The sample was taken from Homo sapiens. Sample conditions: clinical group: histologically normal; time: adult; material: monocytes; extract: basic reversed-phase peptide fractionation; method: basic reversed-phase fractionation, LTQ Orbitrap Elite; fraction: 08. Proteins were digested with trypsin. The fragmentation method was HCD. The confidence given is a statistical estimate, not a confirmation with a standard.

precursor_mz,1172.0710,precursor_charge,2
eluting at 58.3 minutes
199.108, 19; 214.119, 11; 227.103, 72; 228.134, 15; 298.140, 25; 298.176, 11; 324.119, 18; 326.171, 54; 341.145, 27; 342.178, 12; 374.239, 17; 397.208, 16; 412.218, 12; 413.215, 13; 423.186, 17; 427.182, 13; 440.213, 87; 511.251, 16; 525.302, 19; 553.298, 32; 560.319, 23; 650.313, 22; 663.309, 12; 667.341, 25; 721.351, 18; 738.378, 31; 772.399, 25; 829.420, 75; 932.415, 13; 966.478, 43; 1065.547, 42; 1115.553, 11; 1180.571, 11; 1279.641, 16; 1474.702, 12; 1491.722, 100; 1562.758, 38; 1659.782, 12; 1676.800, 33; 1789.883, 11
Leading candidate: (carb)-APEVNLNAPDVDVHGPDWNLK (confidence 0.99)
Calculated mass: 2342.1291 Da | Precursor error: -0.7 ppm | Matched intensity: 82% | Bonds covered: 14 of 20 | Source protein: Neuroblast differentiation-associated protein AHNAK (AHNAK, Q09666) | Position in protein: 3453-3473 | Protein's organism: Homo sapiens | Observed mass: 2342.127 Da | Order not fixed by the main ion series: A1-E3, P9-D10, P16-D17, N19-K21
Ion assignments:
  199.108 PE-CO internal
  214.119 VN internal
  227.103 PE internal
  228.134 NL internal
  326.171 PEV internal
  341.145 b3
  342.178 NLN internal
  374.239 y3
  412.218 a4
  413.215 NLNA internal
  427.182 PDVD internal
  440.213 b4
  553.298 PEVNL internal
  560.319 y4
  650.313 b6-NH3
  663.309 PDVDVH internal
  667.341 b6
  772.399 y6
  829.420 y7
  966.478 y8
  1065.547 y9
  1180.571 y10
  1279.641 y11
  1474.702 y13-NH3
  1491.722 y13
  1562.758 y14
  1659.782 y15-NH3
  1676.800 y15
  1789.883 y16